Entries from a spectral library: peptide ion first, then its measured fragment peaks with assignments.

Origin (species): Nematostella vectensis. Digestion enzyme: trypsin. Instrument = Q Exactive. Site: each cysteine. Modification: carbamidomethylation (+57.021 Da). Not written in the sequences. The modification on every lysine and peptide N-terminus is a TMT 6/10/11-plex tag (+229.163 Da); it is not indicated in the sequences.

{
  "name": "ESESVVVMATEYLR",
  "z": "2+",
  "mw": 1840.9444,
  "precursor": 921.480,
  "productMz": [102.0549,104.0528,110.0711,112.0868,116.0703,120.0803,136.0754,140.0465,158.0918,175.1181,176.1589,188.1588,230.1692,231.0970,249.1585,271.1752,277.1532,286.1203,288.2018,331.2161,359.2110,376.2745,418.2481,430.7298,434.2379,446.2427,451.2643,545.7840,547.2898,575.2852,580.3067,622.8190,634.3234,644.3069,662.3165,681.3545,687.3421,733.3902,743.3748,752.3887,761.3838,832.4606,860.4520,883.4299,899.4621,906.4793,959.5203,982.4985,1081.5664,1090.5596,1161.5989,1180.6348,1262.6414,1267.6660,1373.6804,1391.6869,1396.7061,1483.7394,1554.7526,1612.7816,1666.7948,1683.8184,1684.8143,1823.9314],
  "I": [4,10,9,5,4,4,19,5,10,74,12,7,58,5,7,9,6,6,7,25,44,10,6,20,8,15,26,12,13,30,5,7,4,5,32,4,4,14,9,11,48,4,62,16,12,4,80,23,30,17,12,14,5,28,6,8,11,44,4,15,16,28,100,24],
  "assignment": ["imm E","imm M","","imm R-NH3","","","imm Y","","y1-NH3","y1","","","intact tag","internal TE","internal YL-CO","y2-NH3","internal YL","","y2","a1","b1","","a2","","y3-NH3","b2","y3","","a3","b3","y4","","a4","b4-H2O","b4","y5","","a5","b5-H2O","y6","b5","a6","b6","y7","","","b7","y8","y9","b8","b9","y10","b10","y11","b11-H2O","b11","y12","y13","b12","","","","",""]
}
How sure: almost certain, 99%

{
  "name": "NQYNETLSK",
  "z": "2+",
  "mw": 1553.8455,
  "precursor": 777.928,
  "productMz": [100.1031,138.0542,140.0464,158.1351,168.0648,175.1180,176.1588,188.1587,230.1690,247.1957,266.0774,307.1037,316.2164,344.2114,361.2379,369.2080,376.2739,433.2950,444.2747,463.3053,472.2693,532.3629,576.3888,607.3372,618.2902,633.4100,635.3315,675.3110,677.4360,699.8976,724.3979,745.9173,749.3740,768.9211,788.4669,806.4775,813.3536,848.4756,850.4191,878.4150,903.4924,920.5201,928.4525,935.4311,951.4673,961.4444,979.4631,1064.5507,1074.5344,1083.5831,1092.5475,1179.5801,1194.6132,1197.5912,1211.6401,1308.6559,1325.6840,1379.6996,1396.7196,1397.7180,1454.7300,1510.8157,1519.8130,1537.8191],
  "I": [3,3,17,5,4,8,18,12,100,5,3,3,11,38,6,3,30,8,14,37,38,5,17,11,4,4,21,11,25,4,3,3,18,17,4,11,4,9,9,25,3,22,3,4,4,4,21,4,5,19,15,9,5,8,9,4,14,14,28,90,4,7,3,53],
  "assignment": ["","","","","","","","","intact tag","","","","a1","b1","","","y1","","a2","y2","b2","","y3","a3","","","b3","","y4","","","","b4","parent-H2O++","y5-H2O","y5","","","a5","b5","y6-NH3","y6","","","a6","b6-H2O","b6","a7","b7-H2O","y7","b7","b8","y8-NH3","","y8","","","","","","","","",""]
}
How sure: almost certain, 99%